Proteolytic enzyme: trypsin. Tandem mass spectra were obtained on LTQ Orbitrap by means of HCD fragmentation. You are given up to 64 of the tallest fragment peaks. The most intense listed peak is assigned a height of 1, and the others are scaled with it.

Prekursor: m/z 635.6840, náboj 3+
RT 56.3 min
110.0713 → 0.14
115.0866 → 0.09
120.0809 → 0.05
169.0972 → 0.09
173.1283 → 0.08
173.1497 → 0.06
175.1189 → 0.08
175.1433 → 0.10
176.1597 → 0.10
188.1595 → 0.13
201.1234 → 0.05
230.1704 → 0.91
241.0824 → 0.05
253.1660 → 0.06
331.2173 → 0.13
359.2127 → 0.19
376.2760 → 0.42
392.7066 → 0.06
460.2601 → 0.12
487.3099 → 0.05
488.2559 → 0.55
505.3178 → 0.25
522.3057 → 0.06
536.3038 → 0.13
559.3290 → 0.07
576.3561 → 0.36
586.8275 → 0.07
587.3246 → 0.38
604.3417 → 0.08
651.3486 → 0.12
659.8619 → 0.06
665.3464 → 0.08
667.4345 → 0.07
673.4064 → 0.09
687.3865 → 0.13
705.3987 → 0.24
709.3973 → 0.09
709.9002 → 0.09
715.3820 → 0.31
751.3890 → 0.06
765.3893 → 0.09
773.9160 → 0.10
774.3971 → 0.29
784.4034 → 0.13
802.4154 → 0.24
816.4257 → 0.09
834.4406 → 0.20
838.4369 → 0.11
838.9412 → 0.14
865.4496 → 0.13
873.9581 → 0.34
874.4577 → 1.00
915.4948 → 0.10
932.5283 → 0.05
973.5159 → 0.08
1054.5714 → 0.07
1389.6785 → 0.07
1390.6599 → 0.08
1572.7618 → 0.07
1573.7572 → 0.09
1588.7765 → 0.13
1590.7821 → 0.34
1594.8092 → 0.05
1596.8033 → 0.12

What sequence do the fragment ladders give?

A precursor at m/z 635.6840 with charge 3+ means a neutral mass of 1904.030 Da.

y ladder from the C-terminus, baseline water + proton = 19.018:
y1 376.2760: +357.2582 = K(+229.16)
y2 505.3178: +129.0418 = E
y3 576.3561: +71.0383 = A
y4 705.3987: +129.0426 = E
y5 834.4406: +129.0419 = E
How far from the last y ion to MH+? 1070.60 = unidentified residues

The b-ion series, read from the N-terminus, with a start of 1.007 (one proton):
b1 359.2127: +358.2054 = E with the terminal +229.16
b2 488.2559: +129.0432 = E
b3 587.3246: +99.0687 = V
b4 715.3820: +128.0574 = Q
b5 802.4154: +87.0334 = S
b6 915.4948: +113.0794 = L/I

Joining the ladders at b 915.4948 and y 834.4406: 156.11 = R

The match is [TMT6plex]-EEVQSLREEAEK[TMT6plex] (calculated mass 1904.026 Da). Caveat: nothing in these steps tells L from I.

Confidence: very high, 99%
Explained peaks: y1 (376.2760), y2 (505.3178), y2++ (253.1660), y3 (576.3561), y4 (705.3987), y5 (834.4406), y9++ (659.8619), y10++ (709.3973), y11++ (773.9160), b1 (359.2127), b2 (488.2559), b3 (587.3246), b4 (715.3820), b5 (802.4154), b6 (915.4948), b7++ (536.3038), b9++ (665.3464), b11++ (765.3893), y2-H2O (487.3099), y4-H2O (687.3865), y5-H2O (816.4257), y6-NH3 (973.5159), y8-H2O++ (586.8275), y9-NH3++ (651.3486), b5-H2O (784.4034), b7-NH3 (1054.5714), a1 (331.2173), a2 (460.2601), a3 (559.3290), int SL-CO (173.1283), int SL (201.1234), tag ion (230.1704), y10++ M+1 (709.9002)